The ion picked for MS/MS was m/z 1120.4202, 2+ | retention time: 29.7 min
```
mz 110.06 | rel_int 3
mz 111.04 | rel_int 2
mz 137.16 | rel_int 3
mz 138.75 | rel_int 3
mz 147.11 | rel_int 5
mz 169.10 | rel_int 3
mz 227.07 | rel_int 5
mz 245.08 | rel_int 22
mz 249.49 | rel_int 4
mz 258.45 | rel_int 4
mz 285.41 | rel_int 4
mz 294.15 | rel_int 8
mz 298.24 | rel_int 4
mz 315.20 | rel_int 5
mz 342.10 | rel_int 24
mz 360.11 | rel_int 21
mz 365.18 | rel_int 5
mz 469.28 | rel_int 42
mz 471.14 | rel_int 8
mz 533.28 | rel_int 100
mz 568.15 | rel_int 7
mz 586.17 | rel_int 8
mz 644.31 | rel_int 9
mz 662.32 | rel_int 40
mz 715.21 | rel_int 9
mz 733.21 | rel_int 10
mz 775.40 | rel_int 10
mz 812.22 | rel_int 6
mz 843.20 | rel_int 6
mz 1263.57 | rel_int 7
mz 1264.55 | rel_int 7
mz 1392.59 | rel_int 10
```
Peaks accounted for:
  147.11 y1 +K
  294.15 y2 +M[+15.9949]
  365.18 y3 +A
  533.28 y5 +PA
  662.32 y6 +E
  775.40 y7 +I
  1392.59 y12
  245.08 b2 +ED
  360.11 b3 +D
  733.21 b6 +EDE
  469.28 y5-CH4SO
  644.31 y6-H2O
  227.07 b2-H2O
  342.10 b3-H2O
  471.14 b4-H2O
  586.17 b5-H2O
  715.21 b6-H2O
  169.10 int. PA
Matches: {"EDDEDEDEDEDEIEPAAM[+15.9949]K": "99%"}
Modifications: oxidation on M18
Chemical formula: C87H130N20O47S
Monoisotopic mass: 2238.8118 Da
Error: +6.3 ppm
Intensity explained: 84%
Bond coverage: 10 of 18
Source protein: Nucleolin (NCL, P19338)
Location: 158-176
Organism: Homo sapiens

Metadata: The sample originates from Homo sapiens. Fragmented by HCD.